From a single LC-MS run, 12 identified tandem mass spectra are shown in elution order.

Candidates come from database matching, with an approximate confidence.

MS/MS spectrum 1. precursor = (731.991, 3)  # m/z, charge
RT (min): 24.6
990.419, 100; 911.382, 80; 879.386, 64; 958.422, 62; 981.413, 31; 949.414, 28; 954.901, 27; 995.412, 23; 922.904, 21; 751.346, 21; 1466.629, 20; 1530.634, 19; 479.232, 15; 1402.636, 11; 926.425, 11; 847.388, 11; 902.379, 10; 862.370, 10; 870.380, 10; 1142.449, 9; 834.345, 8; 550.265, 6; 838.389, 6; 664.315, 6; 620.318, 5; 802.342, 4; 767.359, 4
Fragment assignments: y4 479.232, y5 +A 550.265, y6 +N 664.315, y7 +S 751.346, y9 +DE 995.412, y10 +M[+15.9949] 1142.449, y15(2+) 834.345, y17(2+) +PG 911.382, y18(2+) +S 954.901, y19(2+) +A 990.419, b15 1530.634, y8-H2O 862.370, y14-CH4SO 1466.629, y15-CH4SO(2+) 802.342, y17-CH4SO(2+) 879.386, y17-H2O(2+) 902.379, y18-CH4SO(2+) 922.904, y19-CH4SO(2+) 958.422, y19-H2O(2+) 981.413
Call: TIASPGHGIM[+15.9949]AM[+15.9949]DESNATC[+71.0371]GK (confidence 90%)

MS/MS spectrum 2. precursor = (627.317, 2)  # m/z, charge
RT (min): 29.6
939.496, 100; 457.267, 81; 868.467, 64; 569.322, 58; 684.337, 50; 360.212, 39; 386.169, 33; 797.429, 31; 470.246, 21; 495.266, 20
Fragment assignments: y5 569.322, y6 +D 684.337, y7 +L 797.429, y8 +A 868.467, y9 +A 939.496, y9(2+) 470.246, b4 386.169
Call: DAQAALDHLSGR (confidence 90%)
Mods: none | Chemical formula: C51H84N18O19 | Matched intensity: 72% | Residues whose order the peaks leave open: D1-Q3, H8-R12

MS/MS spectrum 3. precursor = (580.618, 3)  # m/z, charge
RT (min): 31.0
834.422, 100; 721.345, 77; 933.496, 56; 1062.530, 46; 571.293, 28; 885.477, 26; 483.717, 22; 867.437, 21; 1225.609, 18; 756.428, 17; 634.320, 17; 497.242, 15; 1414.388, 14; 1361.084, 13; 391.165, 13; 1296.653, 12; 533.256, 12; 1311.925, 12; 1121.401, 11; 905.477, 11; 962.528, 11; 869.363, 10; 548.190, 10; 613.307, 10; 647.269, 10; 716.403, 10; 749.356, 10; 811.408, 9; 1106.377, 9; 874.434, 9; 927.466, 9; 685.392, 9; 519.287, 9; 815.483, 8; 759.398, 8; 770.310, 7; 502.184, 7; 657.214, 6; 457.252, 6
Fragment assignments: y4 519.287, y5 +D 634.320, y6 +S 721.345, y7 +L 834.422, y8 +V 933.496, y9 +E 1062.530, y10 +Y 1225.609, y10(2+) 613.307, y11 +A 1296.653, y13(2+) +SN 749.356, b5-H2O 497.242
Call: EISNAYEVLSDDEKK (confidence 99%)
Mods: none | Chemical formula: C74H118N18O30 | Matched intensity: 52% | Residues whose order the peaks leave open: E1-I2, S3-N4, D12-K15

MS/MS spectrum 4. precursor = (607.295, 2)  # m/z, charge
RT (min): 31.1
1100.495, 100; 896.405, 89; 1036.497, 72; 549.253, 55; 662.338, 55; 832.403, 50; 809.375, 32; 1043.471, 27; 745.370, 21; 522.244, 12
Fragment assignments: y5 549.253, y6 +I 662.338, y7 +M(+15.99) 809.375, y8 +S 896.405, y9 +F 1043.471, y9(2+) 522.244, y10 +G 1100.495, y7-CH4SO 745.370, y8-CH4SO 832.403, y10-CH4SO 1036.497
Call: IGFSM(+15.99)ISDAEK (confidence 99%)
Mods: oxidation on M5 | Chemical formula: C52H84N12O19S | Matched intensity: 100% | Residues whose order the peaks leave open: S7-K11

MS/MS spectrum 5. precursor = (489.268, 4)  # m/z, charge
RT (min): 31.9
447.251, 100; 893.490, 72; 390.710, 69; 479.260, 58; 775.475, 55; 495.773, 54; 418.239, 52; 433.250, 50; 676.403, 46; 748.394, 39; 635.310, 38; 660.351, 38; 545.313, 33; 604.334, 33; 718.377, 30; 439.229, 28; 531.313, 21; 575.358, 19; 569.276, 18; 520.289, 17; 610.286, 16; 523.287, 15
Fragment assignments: y4 418.239, y6 +SV 604.334, y7 +N 718.377, b6 610.286, b8(2+) +LG 390.710, b9 +L 893.490, b9(2+) 447.251, b10(2+) +P 495.773, b11(2+) +V 545.313
Call: KGGTEHLGLPVFNSVAEAK (confidence 90%)
Mods: none | Chemical formula: C87H140N24O27 | Matched intensity: 51% | Protein: Succinate--CoA ligase [ADP-forming] subunit alpha-1, mitochondrial (At5g08300, P68209) | Protein positions: 92-110 | Residues whose order the peaks leave open: K1-H6, L7-G8, S14-V15, A16-K19

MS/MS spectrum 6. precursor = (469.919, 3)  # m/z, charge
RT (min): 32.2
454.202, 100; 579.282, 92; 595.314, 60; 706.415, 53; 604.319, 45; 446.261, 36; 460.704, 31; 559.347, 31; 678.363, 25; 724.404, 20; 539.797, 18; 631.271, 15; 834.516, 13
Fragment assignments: y4 446.261, y5 +L 559.347, y6 +F 706.415, y7 +K 834.516, y9(2+) +DE 539.797, y10(2+) +E 604.319, y10-H2O(2+) 595.314
Call: SIEDEKFLLADK (confidence 99%)
Mods: none | Chemical formula: C63H102N14O22 | Matched intensity: 47% | Residues whose order the peaks leave open: S1-I2, D4-E5, L9-K12

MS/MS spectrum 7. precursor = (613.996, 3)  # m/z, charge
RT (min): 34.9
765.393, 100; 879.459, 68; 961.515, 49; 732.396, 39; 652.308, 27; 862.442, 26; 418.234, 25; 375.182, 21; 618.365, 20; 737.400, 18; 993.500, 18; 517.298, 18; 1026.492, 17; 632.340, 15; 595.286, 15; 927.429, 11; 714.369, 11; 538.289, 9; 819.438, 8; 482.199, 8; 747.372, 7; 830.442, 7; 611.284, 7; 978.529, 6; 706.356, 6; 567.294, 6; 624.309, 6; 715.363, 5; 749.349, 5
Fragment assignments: y4 418.234, y5 +V 517.298, y7 +NT 732.396, y8 +F 879.459, y9 +V 978.529, y10(2+) +P 538.289, b5 482.199, b6 +L 595.286, b7 +G 652.308, b8 +L 765.393, b9 +P 862.442, b10 +V 961.515, y7-H2O 714.369, y7-NH3 715.363, b8-H2O 747.372, a6 567.294, a7 624.309, a8 737.400
Call: GGTEHLGLPVFNTVAEAK (confidence 99%)
Mods: none | Chemical formula: C82H130N22O26 | Matched intensity: 77% | Residues whose order the peaks leave open: G1-H5, N12-T13, A15-K18

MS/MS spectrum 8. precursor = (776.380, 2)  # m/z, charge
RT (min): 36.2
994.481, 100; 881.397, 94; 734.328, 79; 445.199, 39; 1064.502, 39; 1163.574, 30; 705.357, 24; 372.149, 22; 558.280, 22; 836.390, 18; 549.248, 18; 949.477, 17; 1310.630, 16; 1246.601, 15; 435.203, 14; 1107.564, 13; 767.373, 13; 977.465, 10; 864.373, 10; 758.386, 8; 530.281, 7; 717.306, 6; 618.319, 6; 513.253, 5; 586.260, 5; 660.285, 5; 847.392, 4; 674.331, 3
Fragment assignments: y4 435.203, y5 +N 549.248, y7 +GQ 734.328, y8 +F 881.397, y9 +L 994.481, y10 +I 1107.564, b4 445.199, b5 +I 558.280, y6-NH3 660.285, y7-NH3 717.306, y8-NH3 864.373, y9-NH3 977.465, a5 530.281, precursor-H2O(2+) 767.373
Call: LDTDILFGQNGGC[+71.0371]K (confidence 90%)

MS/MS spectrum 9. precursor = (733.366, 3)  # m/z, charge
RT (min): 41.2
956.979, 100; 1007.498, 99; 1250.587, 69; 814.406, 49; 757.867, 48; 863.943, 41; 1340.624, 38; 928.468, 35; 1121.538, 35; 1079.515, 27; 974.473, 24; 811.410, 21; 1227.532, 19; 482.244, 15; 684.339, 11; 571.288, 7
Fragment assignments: y11(2+) 684.339, y12(2+) +F 757.867, y13(2+) +I 814.406, y14(2+) +V 863.943, y15(2+) +E 928.468, y16(2+) +G 956.979, y17(2+) +T 1007.498
Call: SPTGEVIFGGETMRFWDLR (confidence 90%)
Mods: none | Chemical formula: C99H148N26O29S | Matched intensity: 60% | Protein: Photosystem II CP43 reaction center protein (psbC, P56778) | Protein positions: 344-362 | Residues whose order the peaks leave open: S1-P2, G9-R19
Probably co-isolated: TIEFYTEVFGMK, 2+, precursor 732.86. Ions: y4 482.244, y7 811.410, y8 974.473, y9 1121.538, y10 1250.587

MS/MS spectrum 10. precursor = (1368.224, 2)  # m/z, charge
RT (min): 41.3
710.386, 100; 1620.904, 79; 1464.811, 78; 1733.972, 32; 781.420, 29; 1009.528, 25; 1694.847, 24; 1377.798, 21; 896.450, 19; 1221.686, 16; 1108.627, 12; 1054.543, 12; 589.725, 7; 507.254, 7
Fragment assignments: y8 710.386, y9 +A 781.420, y10 +D 896.450, y11 +L 1009.528, y13 +LV 1221.686, y16 +SGV 1464.811, y18 +GV 1620.904, y19 +L 1733.972, internal PPSGPA 507.254
Call: FAPDQSVEQLGVSGVLVLDAPPSGPAGK (confidence 90%)
Mods: none | Chemical formula: C122H195N31O40 | Matched intensity: 84% | Residues whose order the peaks leave open: F1-Q9, G11-V12, S13-V15, L16-V17, P21-K28

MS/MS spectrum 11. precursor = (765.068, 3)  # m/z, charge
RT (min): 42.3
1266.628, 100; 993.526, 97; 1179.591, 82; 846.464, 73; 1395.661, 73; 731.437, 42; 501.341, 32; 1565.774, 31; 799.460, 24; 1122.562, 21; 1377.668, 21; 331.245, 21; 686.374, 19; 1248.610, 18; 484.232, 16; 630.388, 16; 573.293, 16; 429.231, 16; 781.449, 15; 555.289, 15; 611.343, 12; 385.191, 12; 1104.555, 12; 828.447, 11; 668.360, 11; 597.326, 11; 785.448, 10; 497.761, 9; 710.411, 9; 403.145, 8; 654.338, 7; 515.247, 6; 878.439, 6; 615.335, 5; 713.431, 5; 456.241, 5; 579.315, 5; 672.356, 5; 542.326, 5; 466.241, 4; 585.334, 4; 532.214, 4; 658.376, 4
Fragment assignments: y5 501.341, y6 +E 630.388, y7 +T 731.437, y8 +D 846.464, y9 +F 993.526, y10 +E 1122.562, y11 +G 1179.591, y12 +S 1266.628, y13 +E 1395.661, y15 +AV 1565.774, b4 429.231, b5 +I 542.326, b8 +SVA 799.460, y7-H2O 713.431, y8-H2O 828.447, y10-H2O 1104.555, y12-H2O 1248.610, y13-H2O 1377.668, b6-H2O 611.343, b7-H2O 710.411, b8-H2O 781.449, internal ESGE 403.145
Call: IISDISVAVESGEFDTEGLLAK (confidence 99%)
Mods: none | Chemical formula: C101H165N23O37 | Matched intensity: 79% | Residues whose order the peaks leave open: I1-D4, S6-V7, G18-K22

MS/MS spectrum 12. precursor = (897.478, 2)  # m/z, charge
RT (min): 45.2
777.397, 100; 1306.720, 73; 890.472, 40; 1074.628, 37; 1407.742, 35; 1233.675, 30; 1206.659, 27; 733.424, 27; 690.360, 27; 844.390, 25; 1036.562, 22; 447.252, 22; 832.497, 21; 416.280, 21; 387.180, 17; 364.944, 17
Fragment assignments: y4 416.280, y7 +SMV 733.424, y8 +V 832.497, y10 +EI 1074.628, y12 +TM 1306.720, y13 +T 1407.742, b4 387.180
Call: VTDATTMEIVSMVLVGK (confidence 90%)
Mods: none | Chemical formula: C77H136N18O26S2 | Matched intensity: 43% | Residues whose order the peaks leave open: V1-A4, T6-M7, E8-I9, S11-V13, L14-K17

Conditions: The origin of the sample is Arabidopsis thaliana. The study asks how loss of ABC1 atypical kinases changes the protein composition of chloroplast plastoglobules and thylakoids in Arabidopsis. Wild type and null mutants abc1k1, abc1k3 and abc1k6 were grown on soil, and plastoglobule and thylakoid proteins were separated on two gels (biological replicates). Each lane was cut into gel slices and analysed by label-free LC-MS/MS. Sample conditions: strain: Col-0; time: 2.5 weeks growth; medium: soil, 16 hour photoperiod. Proteins were digested with trypsin. The instrument used was Q Exactive.